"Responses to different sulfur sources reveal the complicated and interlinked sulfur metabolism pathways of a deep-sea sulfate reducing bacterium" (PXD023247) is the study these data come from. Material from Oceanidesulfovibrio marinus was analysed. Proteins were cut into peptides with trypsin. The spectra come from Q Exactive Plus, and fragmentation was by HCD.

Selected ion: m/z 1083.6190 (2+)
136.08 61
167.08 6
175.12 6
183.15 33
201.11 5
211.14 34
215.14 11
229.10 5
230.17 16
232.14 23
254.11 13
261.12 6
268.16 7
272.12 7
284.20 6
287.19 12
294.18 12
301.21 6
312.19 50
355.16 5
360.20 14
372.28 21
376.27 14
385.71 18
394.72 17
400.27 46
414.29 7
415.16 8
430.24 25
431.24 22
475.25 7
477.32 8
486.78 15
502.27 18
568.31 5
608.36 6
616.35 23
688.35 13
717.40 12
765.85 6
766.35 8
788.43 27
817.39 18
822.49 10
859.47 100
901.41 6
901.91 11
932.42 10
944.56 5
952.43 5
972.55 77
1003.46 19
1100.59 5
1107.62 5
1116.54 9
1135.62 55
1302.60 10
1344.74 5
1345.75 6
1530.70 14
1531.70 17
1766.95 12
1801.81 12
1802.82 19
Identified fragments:
136.08 imm. Y
230.17 cleaved tag
287.19 b1
372.28 a2
376.27 y1
400.27 b2
477.32 y2
608.36 y3
822.49 y5
1100.59 y7
1344.74 b12
1345.75 b12 M+1
1766.95 y15
Top candidate: [TMT6plex]-GIPASGAGLIYDTLMTK[TMT6plex] - 90%
Mods: a TMT 6/10/11-plex tag on the N-terminus and a TMT 6/10/11-plex tag on K17; Molecular formula: C92[13C]8H166N20[15N]2O28S; Calculated mass: 2165.2172 Da; Precursor mass error: +2.9 ppm; Matched intensity: 20%; Bond coverage: 7 of 16; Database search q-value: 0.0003; From protein: ABC transporter substrate-binding protein (E8L03_05610, A0ABX6NCW1); Protein's organism: Oceanidesulfovibrio marinus